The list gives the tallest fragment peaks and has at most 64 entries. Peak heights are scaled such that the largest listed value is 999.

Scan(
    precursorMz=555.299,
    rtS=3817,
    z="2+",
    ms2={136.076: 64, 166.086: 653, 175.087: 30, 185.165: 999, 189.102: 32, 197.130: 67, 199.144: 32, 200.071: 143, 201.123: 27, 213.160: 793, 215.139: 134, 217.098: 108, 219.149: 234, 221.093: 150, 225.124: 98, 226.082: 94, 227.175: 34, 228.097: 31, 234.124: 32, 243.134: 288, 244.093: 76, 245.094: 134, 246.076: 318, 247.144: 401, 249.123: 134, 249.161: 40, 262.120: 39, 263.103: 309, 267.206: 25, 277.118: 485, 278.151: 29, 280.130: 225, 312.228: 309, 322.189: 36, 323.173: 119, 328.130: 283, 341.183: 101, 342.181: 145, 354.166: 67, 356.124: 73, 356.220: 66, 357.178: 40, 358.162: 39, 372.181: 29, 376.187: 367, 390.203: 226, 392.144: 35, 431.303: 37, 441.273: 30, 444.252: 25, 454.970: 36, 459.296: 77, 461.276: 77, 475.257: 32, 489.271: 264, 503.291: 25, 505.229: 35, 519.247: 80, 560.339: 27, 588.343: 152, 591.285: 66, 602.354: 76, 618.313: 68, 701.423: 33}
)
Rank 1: LVVFELENF (prob. 99%)
Mods: none
Monoisotopic mass: 1108.5805 Da
Intensity explained: 50%
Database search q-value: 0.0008
From protein: Beta-crystallin B1 (CRYBB1, P53674)
Protein positions: 61-69
Fragment matches: 166.086 (y1), 280.130 (y2), 213.160 (b2), 312.228 (b3), 459.296 (b4), 588.343 (b5), 701.423 (b6), 262.120 (y2-H2O), 263.103 (y2-NH3), 392.144 (y3-NH3), 505.229 (y4-NH3), 185.165 (a2), 431.303 (a4), 357.178 (internal LEN), 376.187 (internal VFE), 390.203 (internal FEL), 475.257 (internal VVFE), 489.271 (internal VFEL), 519.247 (internal FELE)

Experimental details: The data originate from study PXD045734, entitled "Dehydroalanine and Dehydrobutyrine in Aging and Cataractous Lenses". Source species: Homo sapiens. Recorded for this sample: material: lens fiber cells; extract: urea-insoluble fraction; lens region: inner nucleus. Protein digestion was performed with trypsin. Precursors were fragmented using HCD; instrument: Q Exactive.